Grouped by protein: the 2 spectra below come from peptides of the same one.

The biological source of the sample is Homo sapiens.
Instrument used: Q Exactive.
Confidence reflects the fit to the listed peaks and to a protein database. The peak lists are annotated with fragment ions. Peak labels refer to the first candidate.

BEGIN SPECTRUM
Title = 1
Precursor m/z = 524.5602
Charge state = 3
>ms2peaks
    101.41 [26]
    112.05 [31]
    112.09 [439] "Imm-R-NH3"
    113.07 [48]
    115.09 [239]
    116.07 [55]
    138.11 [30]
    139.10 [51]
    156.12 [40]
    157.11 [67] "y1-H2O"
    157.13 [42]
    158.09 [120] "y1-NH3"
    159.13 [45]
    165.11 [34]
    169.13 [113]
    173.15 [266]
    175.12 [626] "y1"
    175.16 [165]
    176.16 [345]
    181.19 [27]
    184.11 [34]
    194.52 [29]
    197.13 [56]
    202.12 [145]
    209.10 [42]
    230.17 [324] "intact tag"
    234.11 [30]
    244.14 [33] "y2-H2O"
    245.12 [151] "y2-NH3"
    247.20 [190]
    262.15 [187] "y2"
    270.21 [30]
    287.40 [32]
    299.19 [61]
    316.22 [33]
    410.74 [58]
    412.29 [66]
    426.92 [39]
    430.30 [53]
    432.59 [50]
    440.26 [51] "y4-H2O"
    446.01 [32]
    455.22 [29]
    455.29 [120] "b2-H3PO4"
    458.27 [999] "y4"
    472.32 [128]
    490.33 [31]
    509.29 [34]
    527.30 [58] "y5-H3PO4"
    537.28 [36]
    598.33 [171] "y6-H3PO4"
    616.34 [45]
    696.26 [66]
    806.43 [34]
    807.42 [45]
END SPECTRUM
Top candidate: [+229.1629]-S[+79.9663]RS[+79.9663]RAS[+79.9663]PVSR [high, 98%]

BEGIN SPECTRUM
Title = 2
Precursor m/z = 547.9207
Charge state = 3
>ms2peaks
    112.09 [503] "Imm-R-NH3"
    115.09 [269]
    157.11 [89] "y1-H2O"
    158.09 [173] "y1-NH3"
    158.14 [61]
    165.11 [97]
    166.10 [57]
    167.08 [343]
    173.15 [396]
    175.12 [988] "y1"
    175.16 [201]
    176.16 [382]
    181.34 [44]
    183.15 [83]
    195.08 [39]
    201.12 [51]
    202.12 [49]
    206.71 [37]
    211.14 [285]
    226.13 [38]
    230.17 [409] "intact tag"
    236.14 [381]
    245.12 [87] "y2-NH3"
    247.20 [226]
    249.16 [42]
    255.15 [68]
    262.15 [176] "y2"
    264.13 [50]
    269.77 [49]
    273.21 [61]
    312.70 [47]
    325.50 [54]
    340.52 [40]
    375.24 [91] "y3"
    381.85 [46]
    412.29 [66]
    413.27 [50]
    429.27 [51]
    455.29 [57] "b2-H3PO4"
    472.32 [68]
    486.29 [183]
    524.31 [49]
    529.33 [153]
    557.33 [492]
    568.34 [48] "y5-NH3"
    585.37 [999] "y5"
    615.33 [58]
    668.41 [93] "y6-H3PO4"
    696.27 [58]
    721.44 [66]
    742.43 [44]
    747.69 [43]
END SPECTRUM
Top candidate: [+229.1629]-S[+79.9663]RS[+79.9663]RT[+79.9663]PLISR [high, 99%]

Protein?
Serine/arginine repetitive matrix protein 2 (SRRM2, Q9UQ35).